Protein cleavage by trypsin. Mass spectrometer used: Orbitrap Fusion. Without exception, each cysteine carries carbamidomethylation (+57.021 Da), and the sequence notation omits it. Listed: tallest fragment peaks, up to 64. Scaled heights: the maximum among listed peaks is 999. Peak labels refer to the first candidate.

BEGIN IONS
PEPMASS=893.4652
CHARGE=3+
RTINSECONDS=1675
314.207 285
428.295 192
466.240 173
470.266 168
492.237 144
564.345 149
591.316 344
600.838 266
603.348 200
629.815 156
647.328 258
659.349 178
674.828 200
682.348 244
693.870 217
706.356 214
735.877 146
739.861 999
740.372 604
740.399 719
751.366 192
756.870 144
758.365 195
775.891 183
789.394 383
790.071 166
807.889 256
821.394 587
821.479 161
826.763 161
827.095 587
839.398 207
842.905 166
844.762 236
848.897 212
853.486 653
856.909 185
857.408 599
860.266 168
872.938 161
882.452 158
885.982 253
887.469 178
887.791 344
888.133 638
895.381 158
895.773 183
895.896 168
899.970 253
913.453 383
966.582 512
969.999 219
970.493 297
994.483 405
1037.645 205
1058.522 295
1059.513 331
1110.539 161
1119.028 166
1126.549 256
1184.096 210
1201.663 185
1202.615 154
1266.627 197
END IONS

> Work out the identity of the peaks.
ion	m/z
y5	603.348
y6 +H	740.399
y7 +I	853.486
y8 +I	966.582
y10^2+ +YA	600.838
y12^2+ +AD	693.870
y19^2+	1126.549
y21^3+ +LL	826.763
b3 +SIL	314.207
b5 +LH	564.345
b7 +KE	821.479
b12^2+	682.348
b13^2+ +D	739.861
b14^2+ +Y	821.394
b15^2+ +A	856.909
b16^2+ +I	913.453
b17^2+ +I	969.999
b21^2+	1202.615
b22^2+ +Q	1266.627
precursor-H2O^3+	887.469
precursor-NH3^3+	887.791
internal IHNT	466.240
precursor-NH3^3+ isotope	888.133
b17^2+ isotope	970.493

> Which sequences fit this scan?
SILLHKEDNNQADYAIIHNTLQK - very strong